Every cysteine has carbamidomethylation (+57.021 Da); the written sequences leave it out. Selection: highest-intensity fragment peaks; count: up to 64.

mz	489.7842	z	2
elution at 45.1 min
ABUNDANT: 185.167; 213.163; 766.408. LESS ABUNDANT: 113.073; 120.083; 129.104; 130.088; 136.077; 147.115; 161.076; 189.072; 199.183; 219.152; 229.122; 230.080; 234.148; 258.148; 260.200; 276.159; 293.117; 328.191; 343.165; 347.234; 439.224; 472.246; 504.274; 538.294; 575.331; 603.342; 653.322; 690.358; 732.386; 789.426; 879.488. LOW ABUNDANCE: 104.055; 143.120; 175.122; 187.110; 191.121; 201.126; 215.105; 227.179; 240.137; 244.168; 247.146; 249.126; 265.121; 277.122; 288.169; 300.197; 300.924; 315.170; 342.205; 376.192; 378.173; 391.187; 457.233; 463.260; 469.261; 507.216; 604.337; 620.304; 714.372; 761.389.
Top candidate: VLLDVYEK 99%
PTMs: none; Elemental formula: C46H75N9O14; Monoisotopic mass: 977.5433 Da; Error: +10.7 ppm; Share of listed intensity explained: 59%; Bonds covered: 7 of 7
Explained peaks: 129.104 (y_1-H2O), 130.088 (y_1-NH3), 136.077 (immonium Y), 147.115 (y_1), 185.167 (a_2), 187.110 (int(DV-CO)), 199.183 (int(LL-CO)), 201.126 (int(LD-CO)), 213.163 (b_2), 215.105 (int(DV)), 227.179 (int(LL)), 229.122 (int(LD)), 258.148 (y_2-H2O), 265.121 (int(YE-CO)), 276.159 (y_2), 293.117 (int(YE)), 328.191 (int(LDV)), 342.205 (int(LLD)), 378.173 (int(DVY)), 439.224 (y_3), 507.216 (int(DVYE)), 538.294 (y_4), 653.322 (y_5), 766.408 (y_6), 879.488 (y_7)
Apparently also in the isolation window: GMVDPMSIK (2+, m/z 489.25): 189.072 (b_2), 260.200 (y_2), 347.234 (y_3), 575.331 (y_5), 690.358 (y_6), 789.426 (y_7)

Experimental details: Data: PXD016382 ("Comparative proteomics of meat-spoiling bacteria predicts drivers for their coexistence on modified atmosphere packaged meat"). Recorded for this sample: material: bacterial cells; medium: meat simulation medium; time: exponential growth phase. Digest: trypsin. Tandem mass spectra were obtained on Q Exactive HF-X by means of HCD fragmentation.